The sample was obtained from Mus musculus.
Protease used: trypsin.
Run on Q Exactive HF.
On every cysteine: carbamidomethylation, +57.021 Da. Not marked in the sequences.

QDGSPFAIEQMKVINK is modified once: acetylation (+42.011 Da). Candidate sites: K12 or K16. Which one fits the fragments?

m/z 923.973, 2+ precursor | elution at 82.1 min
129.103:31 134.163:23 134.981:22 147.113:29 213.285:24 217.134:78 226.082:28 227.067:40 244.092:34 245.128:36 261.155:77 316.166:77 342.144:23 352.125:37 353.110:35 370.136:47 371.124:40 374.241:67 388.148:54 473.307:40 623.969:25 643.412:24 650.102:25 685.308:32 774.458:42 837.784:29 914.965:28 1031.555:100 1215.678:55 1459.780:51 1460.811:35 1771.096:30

The modification must be on K12, not on K16, to fit y2 at 261.155, y3 at 374.241 and y4 at 473.307. The location is K12: QDGSPFAIEQMK[Acetyl]VINK.

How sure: high
Fragment assignments:
y8 1031.555
int PF-CO 217.134
int PFA 316.166
y2 261.155
y3 374.241
y10 1215.678
b4 388.148
y12 1459.780
b4-H2O 370.136
y6 774.458
b4-NH3 371.124
y4 473.307
b2-NH3 227.067
int PF 245.128
b2 244.092
y1-H2O 129.103
y1 147.113
precursor-H2O^2 914.965
b2-H2O 226.082
y5 643.412